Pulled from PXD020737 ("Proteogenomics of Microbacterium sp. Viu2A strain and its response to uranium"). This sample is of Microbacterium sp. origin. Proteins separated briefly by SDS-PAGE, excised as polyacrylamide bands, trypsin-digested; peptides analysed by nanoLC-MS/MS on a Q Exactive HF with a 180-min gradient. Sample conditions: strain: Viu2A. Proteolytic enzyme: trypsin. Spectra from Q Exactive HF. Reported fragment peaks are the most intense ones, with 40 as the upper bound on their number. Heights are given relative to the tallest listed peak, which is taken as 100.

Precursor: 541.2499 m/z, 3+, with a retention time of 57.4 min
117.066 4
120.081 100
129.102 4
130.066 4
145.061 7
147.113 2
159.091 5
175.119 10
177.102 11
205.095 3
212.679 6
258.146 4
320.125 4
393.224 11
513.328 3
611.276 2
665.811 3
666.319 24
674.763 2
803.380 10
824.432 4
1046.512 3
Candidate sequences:
  SGFGDLNQHGTDAFR (prob. 0.90)
Modifications: none
Monoisotopic mass: 1620.7281 Da
Backbone bonds with an ion: 6 of 14
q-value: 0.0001
Measured neutral mass: 1620.728 Da
Residues whose order the peaks leave open: S1-G2, G4-Q8, G10-D12, A13-F14
Matched peaks:
117.066 4 a(2)
120.081 100 imm. F
129.102 4 unassigned
130.066 4 unassigned
145.061 7 b(2)
147.113 2 unassigned
159.091 5 unassigned
175.119 10 y(1)
177.102 11 int(GF-CO)
205.095 3 int(GF)
212.679 6 unassigned
258.146 4 unassigned
320.125 4 int(FGD)
393.224 11 y(3)
513.328 3 unassigned
611.276 2 unassigned
665.811 3 y(12)++
666.319 24 y(6)
674.763 2 unassigned
803.380 10 y(7)
824.432 4 unassigned
1046.512 3 unassigned